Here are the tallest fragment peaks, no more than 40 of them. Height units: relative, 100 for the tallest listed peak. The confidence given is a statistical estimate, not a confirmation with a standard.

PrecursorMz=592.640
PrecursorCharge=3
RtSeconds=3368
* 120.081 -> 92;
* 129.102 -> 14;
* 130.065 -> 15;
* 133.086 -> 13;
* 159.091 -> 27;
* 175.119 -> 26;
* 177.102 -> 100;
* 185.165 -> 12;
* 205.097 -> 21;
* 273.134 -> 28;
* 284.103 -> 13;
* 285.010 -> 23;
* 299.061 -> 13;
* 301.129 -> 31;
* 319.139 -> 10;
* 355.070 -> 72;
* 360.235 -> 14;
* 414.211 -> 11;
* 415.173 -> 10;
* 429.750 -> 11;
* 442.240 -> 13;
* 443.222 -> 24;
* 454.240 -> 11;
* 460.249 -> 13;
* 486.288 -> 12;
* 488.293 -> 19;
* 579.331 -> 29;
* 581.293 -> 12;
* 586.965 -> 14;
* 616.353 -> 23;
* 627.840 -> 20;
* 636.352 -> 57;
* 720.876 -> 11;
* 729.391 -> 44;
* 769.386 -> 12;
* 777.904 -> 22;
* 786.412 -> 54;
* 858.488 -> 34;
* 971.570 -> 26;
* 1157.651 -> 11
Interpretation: GFNWNWINKQQGKR (0.99)
Modifications: none | Molecular formula: C81H118N26O20 | Calculated monoisotopic mass: 1774.9016 Da | Cleavages seen: 10 of 13 | Protein: Hypoxia-inducible factor 1-alpha inhibitor (HIF1AN, Q9NWT6) | Species: Homo sapiens | Observed mass: 1774.898 Da | Order not fixed by the main ion series: G1-F2, N8-K9, G12-K13
Matched peaks: 175.119 y1 +R; 360.235 y3 +GK; 488.293 y4 +Q; 616.353 y5 +Q; 858.488 y7 +NK; 429.750 y7++; 971.570 y8 +I; 486.288 y8++; 1157.651 y9 +W; 579.331 y9++; 636.352 y10++ +N; 729.391 y11++ +W; 786.412 y12++ +N; 205.097 b2 +GF; 319.139 b3 +N; 627.840 y10-NH3++; 720.876 y11-NH3++; 777.904 y12-NH3++; 301.129 b3-H2O; 177.102 a2; 586.965 prec-NH3+++; 414.211 int(NWI); 415.173 int(NWN); 442.240 int(KQQG); 120.081 imm F; 159.091 imm W

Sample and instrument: Sampled organism(s): Homo sapiens. Fragmentation was carried out by HCD.